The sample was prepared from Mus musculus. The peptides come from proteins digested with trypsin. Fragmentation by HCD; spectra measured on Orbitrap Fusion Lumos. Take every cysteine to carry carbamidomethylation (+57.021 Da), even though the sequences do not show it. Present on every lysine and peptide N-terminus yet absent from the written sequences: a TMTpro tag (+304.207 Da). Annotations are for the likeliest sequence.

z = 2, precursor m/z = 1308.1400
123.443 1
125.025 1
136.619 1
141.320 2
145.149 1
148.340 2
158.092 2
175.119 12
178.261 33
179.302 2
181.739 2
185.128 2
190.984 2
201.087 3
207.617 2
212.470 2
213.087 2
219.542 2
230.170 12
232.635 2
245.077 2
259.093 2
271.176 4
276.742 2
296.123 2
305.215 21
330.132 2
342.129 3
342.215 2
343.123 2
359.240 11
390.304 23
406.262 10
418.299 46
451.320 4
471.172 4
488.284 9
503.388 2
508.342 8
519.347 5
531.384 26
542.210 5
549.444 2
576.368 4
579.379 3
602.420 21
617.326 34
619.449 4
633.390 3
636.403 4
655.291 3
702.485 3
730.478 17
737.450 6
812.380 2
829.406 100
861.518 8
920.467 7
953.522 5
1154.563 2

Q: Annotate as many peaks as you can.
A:
  829.41 y7
  418.30 b1
  617.33 y5
  531.38 b2
  390.30 a1
  602.42 b3
  305.22 cleaved tag
  730.48 b4
  175.12 y1
  359.24 y3
  488.28 y4
  861.52 b5
  542.21 int(PDEEA)
  271.18 y2-NH3
  471.17 int(PDEE)
  702.49 a4
  655.29 int(PDEEAL)
  201.09 int(EA)
  342.13 int(PDE)
  213.09 int(DP)
  812.38 y7-NH3
  503.39 a2
  342.22 y3-NH3
  259.09 int(EE)
  158.09 y1-NH3
  245.08 int(DE)
  330.13 int(EEA)
  185.13 int(LA)

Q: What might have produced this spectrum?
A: ILAQMTGTEYMQDPDEEALR (confidence 0.99)

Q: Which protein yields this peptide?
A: LIM domain-binding protein 3 (Ldb3, Q9JKS4), residues 274 to 293.

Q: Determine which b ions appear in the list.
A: b1, b2, b3, b4 and b5.

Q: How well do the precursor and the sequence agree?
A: Theory gives m/z 1308.1362; the error is then +2.9 ppm.